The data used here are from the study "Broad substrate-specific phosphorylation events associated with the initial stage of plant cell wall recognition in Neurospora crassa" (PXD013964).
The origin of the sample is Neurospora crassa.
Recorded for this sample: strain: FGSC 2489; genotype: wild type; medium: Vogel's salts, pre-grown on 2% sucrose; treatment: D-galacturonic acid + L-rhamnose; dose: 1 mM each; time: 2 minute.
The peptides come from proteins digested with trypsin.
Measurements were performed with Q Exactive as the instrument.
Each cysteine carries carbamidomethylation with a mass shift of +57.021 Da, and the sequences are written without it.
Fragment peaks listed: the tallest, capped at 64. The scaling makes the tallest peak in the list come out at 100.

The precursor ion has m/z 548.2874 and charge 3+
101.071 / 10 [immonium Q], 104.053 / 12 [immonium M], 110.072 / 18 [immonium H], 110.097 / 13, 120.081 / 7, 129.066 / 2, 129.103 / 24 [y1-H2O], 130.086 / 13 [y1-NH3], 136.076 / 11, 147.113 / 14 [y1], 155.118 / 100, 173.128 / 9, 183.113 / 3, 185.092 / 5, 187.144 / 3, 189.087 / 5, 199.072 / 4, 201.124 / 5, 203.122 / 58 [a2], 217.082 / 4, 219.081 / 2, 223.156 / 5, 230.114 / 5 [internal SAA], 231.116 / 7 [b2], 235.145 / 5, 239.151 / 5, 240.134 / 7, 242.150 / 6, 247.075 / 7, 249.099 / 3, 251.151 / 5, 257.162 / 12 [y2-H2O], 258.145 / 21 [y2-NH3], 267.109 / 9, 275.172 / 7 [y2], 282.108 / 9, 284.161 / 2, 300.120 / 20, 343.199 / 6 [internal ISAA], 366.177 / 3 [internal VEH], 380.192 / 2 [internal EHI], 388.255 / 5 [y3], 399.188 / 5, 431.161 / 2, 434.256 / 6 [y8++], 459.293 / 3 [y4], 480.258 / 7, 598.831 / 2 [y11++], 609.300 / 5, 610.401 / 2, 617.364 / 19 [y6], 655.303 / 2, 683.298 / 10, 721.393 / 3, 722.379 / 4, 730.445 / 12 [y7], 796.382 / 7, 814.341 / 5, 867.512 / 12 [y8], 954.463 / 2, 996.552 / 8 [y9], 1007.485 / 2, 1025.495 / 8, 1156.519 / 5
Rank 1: VMDTTVEHISAALQK - 0.99
Formula: C70H119N19O24S
Calculated mass: 1641.8396 Da
Mass error: +0.5 ppm
Matched intensity: 46%
Organism: Neurospora crassa
Stretches of unproven order: V1-M2, D3-T4, T5-V6, S10-A11